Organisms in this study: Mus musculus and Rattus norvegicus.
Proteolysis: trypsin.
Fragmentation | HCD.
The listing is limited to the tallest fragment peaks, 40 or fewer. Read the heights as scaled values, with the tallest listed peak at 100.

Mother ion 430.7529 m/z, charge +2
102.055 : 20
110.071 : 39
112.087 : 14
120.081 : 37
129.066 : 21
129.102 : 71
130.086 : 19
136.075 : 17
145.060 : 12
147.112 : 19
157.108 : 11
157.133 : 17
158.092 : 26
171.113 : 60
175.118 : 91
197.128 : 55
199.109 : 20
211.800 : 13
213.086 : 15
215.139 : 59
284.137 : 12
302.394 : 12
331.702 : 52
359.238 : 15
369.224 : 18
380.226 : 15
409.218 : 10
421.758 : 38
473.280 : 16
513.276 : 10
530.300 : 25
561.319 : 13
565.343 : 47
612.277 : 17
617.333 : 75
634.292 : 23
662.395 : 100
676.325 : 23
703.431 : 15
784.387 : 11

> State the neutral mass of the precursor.
859.491 Da. Working: subtract the proton mass 1.00728 from the m/z, then multiply by 2.

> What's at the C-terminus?
Arginine (R)

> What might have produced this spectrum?
TPPPVPPR
Conf.: 0.99

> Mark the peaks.
112.087	immonium R-17
157.108	y1-18
158.092	y1-17
171.113	a2
175.118	y1
199.109	b2
331.702	y6^2
369.224	y3
380.226	y7^2
565.343	y5
662.395	y6